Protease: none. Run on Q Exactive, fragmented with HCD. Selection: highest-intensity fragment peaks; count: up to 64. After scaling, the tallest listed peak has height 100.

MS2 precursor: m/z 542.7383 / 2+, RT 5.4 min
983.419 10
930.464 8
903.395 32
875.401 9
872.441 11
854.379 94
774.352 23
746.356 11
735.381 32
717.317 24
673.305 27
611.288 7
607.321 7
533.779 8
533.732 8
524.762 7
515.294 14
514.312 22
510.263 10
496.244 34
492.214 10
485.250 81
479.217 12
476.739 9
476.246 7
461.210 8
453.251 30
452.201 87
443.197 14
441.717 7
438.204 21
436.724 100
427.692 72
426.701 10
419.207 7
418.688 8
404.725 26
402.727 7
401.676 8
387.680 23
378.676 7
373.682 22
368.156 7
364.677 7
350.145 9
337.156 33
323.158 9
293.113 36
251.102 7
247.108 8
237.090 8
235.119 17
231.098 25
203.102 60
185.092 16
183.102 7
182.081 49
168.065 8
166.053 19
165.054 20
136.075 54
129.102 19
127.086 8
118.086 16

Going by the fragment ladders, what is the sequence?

The uncharged mass of the precursor at m/z 542.7383 (2+) is 1083.462 Da.

Beginning at water plus a proton (19.018), read the y ions from the C-terminus:
y1 182.081: +163.063 = Y
y? 717.317: +535.236 = a gap that this step does not resolve
y? 854.379: +137.062 = H
y? 983.419: +129.040 = E
What remains between the final y ion and the whole peptide (MH+)? 101.05 = T

Series: b; read from: N-terminus; start: a proton (1.007):
b2 231.098: +230.091 = a gap, perhaps E + T, or M + V
b3 368.156: +137.058 = H
b5 611.288: +243.132 = a gap, perhaps D + K, or R + S
b6 774.352: +163.064 = Y
b7 903.395: +129.043 = E
Going from the last b ion to the whole peptide (MH+ minus water): 163.06 = Y

Result: TEH<243.132>YEY, incomplete where a mass is shown.

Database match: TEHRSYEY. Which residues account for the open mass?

RS accounts for the 243.132 gap (calc. 243.133).
Calculated mass 1083.462 Da; observed 1083.462 Da.

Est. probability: 99%
Peaks accounted for: immonium Y = 136.075, y1 = 182.081, a2 = 203.102, b2 = 231.098, int. SY = 251.102, y2-H2O = 293.113, b3-H2O = 350.145, b3 = 368.156, b6-H2O²⁺ = 378.676, b6²⁺ = 387.680, y6-H2O²⁺ = 418.688, y6²⁺ = 427.692, b7-H2O²⁺ = 443.197, b7²⁺ = 452.201, y7²⁺ = 492.214, precursor-H2O²⁺ = 533.732, b5 = 611.288, y5 = 717.317, a6 = 746.356, b6 = 774.352, y6 = 854.379, a7 = 875.401, b7 = 903.395, y7 = 983.419